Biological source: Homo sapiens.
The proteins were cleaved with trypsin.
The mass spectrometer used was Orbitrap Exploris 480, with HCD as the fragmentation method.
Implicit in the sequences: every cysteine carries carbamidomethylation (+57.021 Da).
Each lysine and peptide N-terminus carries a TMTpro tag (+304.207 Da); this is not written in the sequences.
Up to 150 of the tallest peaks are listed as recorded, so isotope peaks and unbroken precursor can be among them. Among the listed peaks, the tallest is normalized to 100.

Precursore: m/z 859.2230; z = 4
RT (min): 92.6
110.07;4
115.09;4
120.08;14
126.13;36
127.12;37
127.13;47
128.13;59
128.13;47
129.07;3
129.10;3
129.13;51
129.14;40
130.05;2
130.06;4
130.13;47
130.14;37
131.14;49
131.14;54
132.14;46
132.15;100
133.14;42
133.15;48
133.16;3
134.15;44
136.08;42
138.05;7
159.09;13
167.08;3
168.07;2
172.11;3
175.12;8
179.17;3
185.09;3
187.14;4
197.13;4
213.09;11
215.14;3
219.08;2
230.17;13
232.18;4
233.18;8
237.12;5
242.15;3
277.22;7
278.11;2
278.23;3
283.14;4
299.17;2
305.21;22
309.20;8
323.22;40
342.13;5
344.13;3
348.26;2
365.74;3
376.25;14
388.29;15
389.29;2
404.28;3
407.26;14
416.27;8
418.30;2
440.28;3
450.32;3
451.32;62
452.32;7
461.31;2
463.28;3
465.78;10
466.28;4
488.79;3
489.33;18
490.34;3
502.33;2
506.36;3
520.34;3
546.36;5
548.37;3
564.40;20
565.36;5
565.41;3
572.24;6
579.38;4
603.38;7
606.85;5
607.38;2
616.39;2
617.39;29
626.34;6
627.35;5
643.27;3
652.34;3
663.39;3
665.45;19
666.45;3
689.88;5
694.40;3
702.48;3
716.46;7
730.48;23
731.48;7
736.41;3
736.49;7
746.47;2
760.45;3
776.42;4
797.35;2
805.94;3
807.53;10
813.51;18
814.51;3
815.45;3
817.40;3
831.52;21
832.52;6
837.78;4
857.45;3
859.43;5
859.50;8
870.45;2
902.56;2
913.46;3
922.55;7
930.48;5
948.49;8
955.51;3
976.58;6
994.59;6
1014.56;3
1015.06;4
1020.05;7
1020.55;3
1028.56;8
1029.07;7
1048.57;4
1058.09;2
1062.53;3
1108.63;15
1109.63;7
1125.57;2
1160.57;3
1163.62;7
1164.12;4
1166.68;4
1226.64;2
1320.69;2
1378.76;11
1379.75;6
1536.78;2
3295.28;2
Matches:
* AIQLTYNPDESSKPN[Deamidated]MIDAATLK (probable, 95%)
PTMs: deamidation on N15 | Calculated monoisotopic mass: 3432.8632 Da | Error: -0.1 ppm | Cleavages seen: 16 of 22 | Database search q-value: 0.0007
Ions assigned:
132.15 reporter ion
451.32 y1
128.13 reporter ion
131.14 reporter ion
129.13 reporter ion
131.14 reporter ion
133.15 reporter ion
128.13 reporter ion
130.13 reporter ion
127.13 reporter ion
132.14 reporter ion
134.15 reporter ion
136.08 imm Y
133.14 reporter ion
129.14 reporter ion
127.12 reporter ion
130.14 reporter ion
126.13 reporter ion
617.39 b3
730.48 b4
305.21 tag ion
831.52 b5
564.40 y2
665.45 y3
489.33 b2
813.51 b5-H2O
1108.63 b7
376.25 b1
1378.76 y10
213.09 internal-PD
807.53 y5
948.49 internal-PDESSK
1028.56 b13²⁺
1163.62 y16²⁺
452.32 y1 13C
731.48 b4 13C
922.55 y6
1109.63 b7 13C
1020.05 b13-NH3²⁺
736.49 y4
1029.07 b13²⁺ 13C
976.58 b6-H2O
994.59 b6
572.24 internal-PN[Deamidated]MID
832.52 b5 13C
1379.75 y10 13C
689.88 y10²⁺
342.13 internal-PDE
197.13 internal-LT-H2O
1166.68 y8
1048.57 y14-H2O²⁺
1164.12 y16²⁺ 13C
187.14 internal-LT-CO
344.13 internal-PN[Deamidated]M
520.34 internal-SK
1020.55 b13-NH3²⁺ 13C
185.09 internal-PD-CO
736.41 internal-ESSK
490.34 b2 13C
702.48 a4
565.41 y2 13C
215.14 internal-LT
133.16 reporter ion
643.27 internal-PN[Deamidated]MIDA
242.15 internal-IQ
666.45 y3 13C
814.51 b5-H2O 13C
278.11 internal-YN
502.33 internal-SK-H2O
348.26 a1
1536.78 b11